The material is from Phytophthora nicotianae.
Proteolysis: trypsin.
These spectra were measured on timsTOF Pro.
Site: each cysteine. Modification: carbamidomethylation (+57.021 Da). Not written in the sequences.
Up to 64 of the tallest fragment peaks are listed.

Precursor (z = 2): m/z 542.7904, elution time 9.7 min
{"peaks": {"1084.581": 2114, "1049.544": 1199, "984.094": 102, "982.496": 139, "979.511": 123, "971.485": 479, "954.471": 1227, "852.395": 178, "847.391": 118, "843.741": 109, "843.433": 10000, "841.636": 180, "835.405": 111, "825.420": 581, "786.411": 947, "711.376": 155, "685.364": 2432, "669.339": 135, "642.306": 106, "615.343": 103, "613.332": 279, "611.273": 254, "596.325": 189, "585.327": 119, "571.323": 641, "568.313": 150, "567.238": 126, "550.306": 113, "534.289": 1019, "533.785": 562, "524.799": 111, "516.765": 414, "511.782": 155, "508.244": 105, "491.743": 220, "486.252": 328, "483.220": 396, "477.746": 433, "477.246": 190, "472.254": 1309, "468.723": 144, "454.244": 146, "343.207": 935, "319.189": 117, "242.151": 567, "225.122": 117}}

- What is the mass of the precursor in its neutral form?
  Mass (neutral) 1083.566 Da, computed as (m/z − 1.00728) × 2.

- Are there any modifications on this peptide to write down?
  No, none to report.

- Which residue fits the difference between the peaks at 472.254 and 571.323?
  The gap is 99.069, which matches valine (V), residue mass 99.068.

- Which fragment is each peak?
  y3 +PAR = 343.21 | y4 +E = 472.25 | y5 +V = 571.32 | y6 +N = 685.36 | y7 +T = 786.41 | y8 +G = 843.43 | y9 +Q = 971.49 | y9^2 = 486.25 | b2 +LQ = 242.15 | b6 = 613.33 | y4-18 = 454.24 | y8-18 = 825.42 | y9-17 = 954.47 | y9-18^2 = 477.25 | b2-17 = 225.12 | prec-18^2 = 533.79 | prec = 1084.58

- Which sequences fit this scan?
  {"LQGTNVEPAR": "firm, 99%"}

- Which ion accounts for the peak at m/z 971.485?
  The peak at m/z 971.485 is assigned to y9, which represents the last 9 residues (QGTNVEPAR), charge 1+.

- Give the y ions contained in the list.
  y3, y4, y5, y6, y7, y8 and y9.

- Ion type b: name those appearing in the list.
  b2 and b6.